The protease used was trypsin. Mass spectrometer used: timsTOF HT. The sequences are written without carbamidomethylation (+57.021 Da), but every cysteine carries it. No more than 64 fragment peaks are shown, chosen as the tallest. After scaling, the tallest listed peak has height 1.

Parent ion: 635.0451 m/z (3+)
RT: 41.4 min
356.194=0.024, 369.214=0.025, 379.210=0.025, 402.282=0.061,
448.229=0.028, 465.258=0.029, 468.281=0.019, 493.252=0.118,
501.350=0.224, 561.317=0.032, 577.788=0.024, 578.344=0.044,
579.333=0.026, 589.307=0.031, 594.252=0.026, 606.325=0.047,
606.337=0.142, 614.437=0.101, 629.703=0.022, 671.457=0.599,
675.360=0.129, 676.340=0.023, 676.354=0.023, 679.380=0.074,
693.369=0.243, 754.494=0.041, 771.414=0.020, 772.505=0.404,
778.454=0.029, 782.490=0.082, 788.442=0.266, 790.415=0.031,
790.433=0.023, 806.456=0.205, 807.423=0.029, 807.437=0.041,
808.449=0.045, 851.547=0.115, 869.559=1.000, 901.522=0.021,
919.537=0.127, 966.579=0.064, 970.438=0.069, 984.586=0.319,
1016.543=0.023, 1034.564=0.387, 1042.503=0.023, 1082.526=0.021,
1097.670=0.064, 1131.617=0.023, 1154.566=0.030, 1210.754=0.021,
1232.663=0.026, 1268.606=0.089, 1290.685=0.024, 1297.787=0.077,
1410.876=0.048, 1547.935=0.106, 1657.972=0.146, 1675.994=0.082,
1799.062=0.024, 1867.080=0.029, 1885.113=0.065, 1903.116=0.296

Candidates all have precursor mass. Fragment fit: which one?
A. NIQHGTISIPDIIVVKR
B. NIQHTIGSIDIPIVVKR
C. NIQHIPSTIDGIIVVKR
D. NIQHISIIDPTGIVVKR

D, sequence NIQHISIIDPTGIVVKR. The matched b and y ions number 8 for A, 8 for B, 11 for C and 22 for D.

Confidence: 0.90
Other candidates: NIQHLSIIDPTGIVVKR (0.05)
Assigned peaks under the best match:
356.194: b(3)
369.214: PTGI internal
379.210: IQH internal
402.282: y(3)
465.258: a(4)
468.281: PTGIV internal
493.252: b(4)
501.350: y(4)
578.344: a(5)
589.307: b(5)-NH3
606.337: b(5)
614.437: y(5)
671.457: y(6)
675.360: b(6)-H2O
676.340: b(6)-NH3
693.369: b(6)
754.494: y(7)-H2O
772.505: y(7)
778.454: a(7)
788.442: b(7)-H2O
806.456: b(7)
851.547: y(8)-H2O
869.559: y(8)
901.522: b(8)-H2O
919.537: b(8)
966.579: y(9)-H2O
984.586: y(9)
1034.564: b(9)
1097.670: y(10)
1131.617: b(10)
1210.754: y(11)
1232.663: b(11)
1297.787: y(12)
1410.876: y(13)
1547.935: y(14)
1657.972: y(15)-H2O
1675.994: y(15)
1903.116: precursor